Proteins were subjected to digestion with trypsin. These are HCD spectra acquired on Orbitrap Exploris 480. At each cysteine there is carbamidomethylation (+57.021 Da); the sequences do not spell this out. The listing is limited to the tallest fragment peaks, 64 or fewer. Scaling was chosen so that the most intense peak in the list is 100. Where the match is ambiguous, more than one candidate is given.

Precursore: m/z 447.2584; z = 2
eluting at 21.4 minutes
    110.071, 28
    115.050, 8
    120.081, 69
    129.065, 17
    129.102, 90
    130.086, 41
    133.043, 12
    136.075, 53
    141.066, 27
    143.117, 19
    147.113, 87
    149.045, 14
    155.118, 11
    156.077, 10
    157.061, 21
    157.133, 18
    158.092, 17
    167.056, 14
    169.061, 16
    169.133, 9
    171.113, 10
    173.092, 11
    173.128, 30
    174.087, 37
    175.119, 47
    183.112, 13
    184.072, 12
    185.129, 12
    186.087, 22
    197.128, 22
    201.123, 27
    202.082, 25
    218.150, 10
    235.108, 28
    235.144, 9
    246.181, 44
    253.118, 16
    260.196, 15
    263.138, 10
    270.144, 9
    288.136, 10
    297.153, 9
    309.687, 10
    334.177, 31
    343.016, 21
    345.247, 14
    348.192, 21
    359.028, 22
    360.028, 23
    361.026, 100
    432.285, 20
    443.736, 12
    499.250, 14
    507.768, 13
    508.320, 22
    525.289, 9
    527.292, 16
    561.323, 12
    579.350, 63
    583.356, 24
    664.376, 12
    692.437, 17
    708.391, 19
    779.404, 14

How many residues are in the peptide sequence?
The peptide has 8 residues.

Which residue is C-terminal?
K, that is, lysine.

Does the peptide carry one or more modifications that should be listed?
Modifications to report: none.

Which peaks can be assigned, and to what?
129.10 is y1-H2O, 130.09 is y1-NH3, 136.08 is Y immonium, 147.11 is y1, 174.09 is a2, 184.07 is b2-H2O, 202.08 is b2, 246.18 is y2, 297.15 is b3-H2O, 334.18 is int(AYV), 345.25 is y3, 348.19 is int(IAY), 579.35 is y5, 692.44 is y6

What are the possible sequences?
1. NSIAYVVK (0.99)

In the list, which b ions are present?
b2.